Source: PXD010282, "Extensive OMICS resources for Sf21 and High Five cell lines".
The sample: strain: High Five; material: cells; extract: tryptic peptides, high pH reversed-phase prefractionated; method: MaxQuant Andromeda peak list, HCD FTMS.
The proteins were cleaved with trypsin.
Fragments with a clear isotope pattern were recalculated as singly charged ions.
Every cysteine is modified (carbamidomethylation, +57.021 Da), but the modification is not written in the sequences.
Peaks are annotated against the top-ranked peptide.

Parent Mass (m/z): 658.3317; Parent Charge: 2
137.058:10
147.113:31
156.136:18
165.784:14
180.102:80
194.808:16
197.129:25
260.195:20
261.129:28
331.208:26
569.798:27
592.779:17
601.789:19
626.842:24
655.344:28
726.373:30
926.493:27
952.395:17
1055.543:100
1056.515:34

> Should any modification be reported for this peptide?
Yes. Mods: oxidation on M2.

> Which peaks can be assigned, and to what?
  147.113 y1
  197.129 b2-CH4SO
  260.195 y2
  261.129 b2
  592.779 y10-H2O^2
  601.789 y10^2
  655.344 y5
  726.373 y6
  926.493 y8
  1055.543 y9

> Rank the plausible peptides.
1. LM[Oxidation]ESLAHEEIK, confident

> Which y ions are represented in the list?
y1, y2, y5, y6, y8, y9 and y10.

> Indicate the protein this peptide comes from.
Centromere-associated protein E-like isoform X1 (LOC113505257, A0A7E5WSC0, Trichoplusia ni), residues 1201 to 1211.

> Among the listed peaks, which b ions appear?
b2.